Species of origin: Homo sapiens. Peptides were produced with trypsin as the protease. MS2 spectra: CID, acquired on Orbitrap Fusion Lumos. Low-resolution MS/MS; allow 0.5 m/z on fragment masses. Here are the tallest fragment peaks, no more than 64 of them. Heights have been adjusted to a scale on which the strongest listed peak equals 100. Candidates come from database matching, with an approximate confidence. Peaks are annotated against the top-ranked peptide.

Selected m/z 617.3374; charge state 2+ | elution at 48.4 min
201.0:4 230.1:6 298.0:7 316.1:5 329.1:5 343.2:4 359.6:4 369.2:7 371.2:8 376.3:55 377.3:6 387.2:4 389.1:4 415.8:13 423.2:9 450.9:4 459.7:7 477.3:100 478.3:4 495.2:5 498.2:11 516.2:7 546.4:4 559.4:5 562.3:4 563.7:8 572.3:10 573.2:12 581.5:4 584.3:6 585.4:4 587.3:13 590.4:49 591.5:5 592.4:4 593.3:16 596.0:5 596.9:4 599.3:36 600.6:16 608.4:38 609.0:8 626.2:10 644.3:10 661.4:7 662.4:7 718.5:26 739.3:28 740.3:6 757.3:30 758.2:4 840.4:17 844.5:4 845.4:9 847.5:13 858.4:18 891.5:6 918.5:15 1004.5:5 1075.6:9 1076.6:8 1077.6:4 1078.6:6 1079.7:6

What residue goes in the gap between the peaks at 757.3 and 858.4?
The spacing comes out at 101.1. That corresponds to threonine (T), residue mass 101.0.

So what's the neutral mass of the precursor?
Mass (neutral) 1232.660 Da, computed as (m/z − 1.00728) × 2.

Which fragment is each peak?
376.3 -> y1 +K(+229.16) | 477.3 -> y2 +T | 590.4 -> y3 +L | 718.5 -> y4 +Q | 847.5 -> y5 +E | 918.5 -> y6 +A | 316.1 -> b2 +EW | 387.2 -> b3 +A | 516.2 -> b4 +E | 644.3 -> b5 +Q | 757.3 -> b6 +L | 858.4 -> b7 +T | 298.0 -> b2-H2O | 369.2 -> b3-H2O | 498.2 -> b4-H2O | 626.2 -> b5-H2O | 739.3 -> b6-H2O | 840.4 -> b7-H2O | 608.4 -> precursor-H2O²⁺ | 377.3 -> y1 iso1 | 478.3 -> y2 iso1 | 591.5 -> y3 iso1 | 758.2 -> b6 iso1

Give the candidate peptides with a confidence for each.
1) EWAEQLTK(+229.16) (99%)